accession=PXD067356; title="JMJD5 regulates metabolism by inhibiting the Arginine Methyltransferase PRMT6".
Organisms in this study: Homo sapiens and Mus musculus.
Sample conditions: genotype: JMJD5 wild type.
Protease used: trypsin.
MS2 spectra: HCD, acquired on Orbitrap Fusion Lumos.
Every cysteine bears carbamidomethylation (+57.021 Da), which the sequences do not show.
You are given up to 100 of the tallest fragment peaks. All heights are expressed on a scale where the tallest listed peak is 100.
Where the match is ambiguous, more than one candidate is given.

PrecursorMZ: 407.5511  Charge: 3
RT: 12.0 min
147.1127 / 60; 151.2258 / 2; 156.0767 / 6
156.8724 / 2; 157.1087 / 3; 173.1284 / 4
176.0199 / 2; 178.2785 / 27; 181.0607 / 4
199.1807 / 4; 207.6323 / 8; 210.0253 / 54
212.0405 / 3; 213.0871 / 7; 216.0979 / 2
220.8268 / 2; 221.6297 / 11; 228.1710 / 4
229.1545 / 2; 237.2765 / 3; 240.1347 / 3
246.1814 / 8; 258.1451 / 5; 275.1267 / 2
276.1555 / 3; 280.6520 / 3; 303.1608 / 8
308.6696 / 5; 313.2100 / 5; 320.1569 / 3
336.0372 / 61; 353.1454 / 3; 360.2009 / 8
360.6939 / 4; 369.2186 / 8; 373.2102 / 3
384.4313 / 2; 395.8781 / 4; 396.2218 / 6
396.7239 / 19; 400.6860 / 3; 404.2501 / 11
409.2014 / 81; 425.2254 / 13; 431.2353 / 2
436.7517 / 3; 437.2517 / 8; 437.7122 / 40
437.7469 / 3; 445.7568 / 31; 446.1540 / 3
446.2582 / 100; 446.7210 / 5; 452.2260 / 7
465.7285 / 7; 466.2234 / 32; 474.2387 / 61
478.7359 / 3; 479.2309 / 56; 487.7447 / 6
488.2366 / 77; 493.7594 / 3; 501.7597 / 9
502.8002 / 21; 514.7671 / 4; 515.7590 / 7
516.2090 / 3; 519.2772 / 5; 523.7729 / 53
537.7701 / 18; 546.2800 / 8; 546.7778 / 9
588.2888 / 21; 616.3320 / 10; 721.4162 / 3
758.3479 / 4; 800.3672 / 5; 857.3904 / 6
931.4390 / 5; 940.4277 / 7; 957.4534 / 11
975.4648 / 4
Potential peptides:
1. RREYPDGTVK - 0.99
Modified residues: none
Calculated mass: 1219.6309 Da
Matched intensity: 47%
Cleavages seen: 8 of 9
Neutral mass: 1219.631 Da
Residues whose order the peaks leave open: none
Annotation: 147.1127 (y1) | 246.1814 (y2) | 404.2501 (y4) | 519.2772 (y5) | 616.3320 (y6) | 308.6696 (y6²⁺) | 313.2100 (b2) | 157.1087 (b2²⁺) | 221.6297 (b3²⁺) | 303.1608 (b4²⁺) | 409.2014 (b6²⁺) | 437.7122 (b7²⁺) | 975.4648 (b8) | 488.2366 (b8²⁺) | 537.7701 (b9²⁺) | 228.1710 (y2-H2O) | 229.1545 (y2-NH3) | 523.7729 (y9-H2O²⁺) | 425.2254 (b3-NH3) | 588.2888 (b4-NH3) | 800.3672 (b6-NH3) | 400.6860 (b6-NH3²⁺) | 857.3904 (b7-NH3) | 957.4534 (b8-H2O) | 479.2309 (b8-H2O²⁺) | 213.0871 (PD internal) | 240.1347 (GTV-H2O internal) | 258.1451 (GTV internal)